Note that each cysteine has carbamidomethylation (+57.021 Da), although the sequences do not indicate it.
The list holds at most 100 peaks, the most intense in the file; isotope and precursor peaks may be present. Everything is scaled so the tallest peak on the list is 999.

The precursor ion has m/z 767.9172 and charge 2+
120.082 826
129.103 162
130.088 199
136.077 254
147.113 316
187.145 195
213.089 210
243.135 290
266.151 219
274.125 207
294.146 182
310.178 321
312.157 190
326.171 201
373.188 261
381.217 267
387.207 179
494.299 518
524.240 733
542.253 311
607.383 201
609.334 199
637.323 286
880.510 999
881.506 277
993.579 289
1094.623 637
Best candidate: [Gln->pyro-Glu]-QSLETICLLLAYK
Assignment confidence: 0.99
Mods: cyclisation to pyroglutamate on the N-terminus
Elemental formula: C70H115N15O21S
Calculated monoisotopic mass: 1533.8113 Da
Precursor error: +5.6 ppm
Share of listed intensity explained: 76%
Measured neutral mass: 1533.820 Da
Order not shown by the fragments: Q1-L3, C7-L8
Fragment matches: y1-H2O = 129.103; y1-NH3 = 130.088; immonium Y = 136.077; y1 = 147.113; internal LE = 243.135; internal IC = 274.125; b3-H2O = 294.146; y2 = 310.178; b3 = 312.157; y3 = 381.217; internal ICL = 387.207; y4 = 494.299; b5-H2O = 524.240; b5 = 542.253; y5 = 607.383; b6-H2O = 637.323; y7 = 880.510; y7 isotope = 881.506; y8 = 993.579; y9 = 1094.623

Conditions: Sample species: Arabidopsis thaliana. Sample details: strain: Col-0; genotype: wild type; material: seedlings (cotyledons); treatment: lincomycin; time: 6 days after sowing; extract: soluble protein fraction. Protein digestion was performed with trypsin. Instrument | Q Exactive.